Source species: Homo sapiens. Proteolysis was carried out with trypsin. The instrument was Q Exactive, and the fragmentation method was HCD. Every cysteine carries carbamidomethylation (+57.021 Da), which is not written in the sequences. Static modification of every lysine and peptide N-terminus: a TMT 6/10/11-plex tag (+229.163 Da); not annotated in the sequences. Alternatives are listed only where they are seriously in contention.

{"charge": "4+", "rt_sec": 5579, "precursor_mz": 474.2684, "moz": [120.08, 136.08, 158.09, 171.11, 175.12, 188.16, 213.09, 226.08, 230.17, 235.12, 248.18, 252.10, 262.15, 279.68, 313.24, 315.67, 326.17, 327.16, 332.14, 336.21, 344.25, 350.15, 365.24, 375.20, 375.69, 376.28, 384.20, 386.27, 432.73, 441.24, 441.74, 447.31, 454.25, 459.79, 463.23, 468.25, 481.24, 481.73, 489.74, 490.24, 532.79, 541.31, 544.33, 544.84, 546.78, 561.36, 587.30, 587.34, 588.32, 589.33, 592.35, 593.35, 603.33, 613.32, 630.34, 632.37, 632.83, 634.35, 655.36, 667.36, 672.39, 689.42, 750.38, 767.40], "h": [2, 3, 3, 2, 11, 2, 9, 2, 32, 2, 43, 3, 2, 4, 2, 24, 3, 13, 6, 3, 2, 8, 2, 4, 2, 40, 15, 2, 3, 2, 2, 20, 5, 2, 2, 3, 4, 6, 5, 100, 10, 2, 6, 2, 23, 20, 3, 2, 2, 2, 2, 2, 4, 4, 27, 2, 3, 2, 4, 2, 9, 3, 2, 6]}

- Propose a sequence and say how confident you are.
  REDHPDLIQNAK (prob. 99%)

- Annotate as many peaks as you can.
  int. PD 213.09
intact tag 230.17
int. HP 235.12
b3²⁺ 315.67
int. PDL 326.17
b6³⁺ 327.16
int. DHP 350.15
b4-H2O²⁺ 375.20
b4-NH3²⁺ 375.69
y1 376.28
b4²⁺ 384.20
b1 386.27
b5²⁺ 432.73
y2 447.31
int. HPDL 463.23
b6-H2O²⁺ 481.24
b6-NH3²⁺ 481.73
b6²⁺ 490.24
y3-NH3 544.33
b7²⁺ 546.78
y3 561.36
b8²⁺ 603.33
b3-NH3 613.32
b3 630.34
b9²⁺ 667.36
y4-NH3 672.39
y4 689.42
b4-NH3 750.38
b4 767.40

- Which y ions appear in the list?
  y1, y2, y3 and y4.

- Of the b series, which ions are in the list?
  b1, b3, b4, b5, b6, b7, b8 and b9.